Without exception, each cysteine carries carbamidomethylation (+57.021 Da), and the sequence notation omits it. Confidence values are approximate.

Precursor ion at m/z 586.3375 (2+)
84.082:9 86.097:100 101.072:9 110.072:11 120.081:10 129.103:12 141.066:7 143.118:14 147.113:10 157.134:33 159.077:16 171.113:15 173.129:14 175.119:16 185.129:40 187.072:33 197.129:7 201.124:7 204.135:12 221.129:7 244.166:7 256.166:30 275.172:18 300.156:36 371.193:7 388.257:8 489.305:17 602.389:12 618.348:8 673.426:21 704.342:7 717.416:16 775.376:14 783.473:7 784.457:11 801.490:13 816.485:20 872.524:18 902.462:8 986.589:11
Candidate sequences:
* GELAQALTIAGK: very strong, 99%
Mods: none; Formula: C51H90N14O17; Explained intensity: 66%; Backbone bonds with an ion: 10 of 11; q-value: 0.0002; Protein: Polyribonucleotide nucleotidyltransferase (pnp, A0ABY3YWZ8); Species: Streptomyces rimosus
Peaks accounted for: 86.097 [imm. L/I]; 185.129 [internal LA]; 300.156 [b3]; 157.134 [internal LA-CO]; 187.072 [b2]; 673.426 [y7]; 275.172 [y3]; 872.524 [y9]; 489.305 [y5]; 159.077 [a2]; 801.490 [y8]; 204.135 [y2]; 602.389 [y6]; 129.103 [y1-H2O]; 784.457 [y8-NH3]; 147.113 [y1]; 84.082 [imm. K-NH3]; 101.072 [imm. Q]; 388.257 [y4]; 783.473 [y8-H2O]; 371.193 [b4]

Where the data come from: Biological source: Streptomyces rimosus subsp. rimosus. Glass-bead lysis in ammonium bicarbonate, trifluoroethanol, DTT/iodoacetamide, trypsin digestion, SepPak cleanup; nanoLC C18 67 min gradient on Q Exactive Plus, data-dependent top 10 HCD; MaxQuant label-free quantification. Recorded for this sample: material: cells. Digestion protease: trypsin. Multiply charged fragments may be listed at their singly charged m/z, since the data were charge-deconvoluted.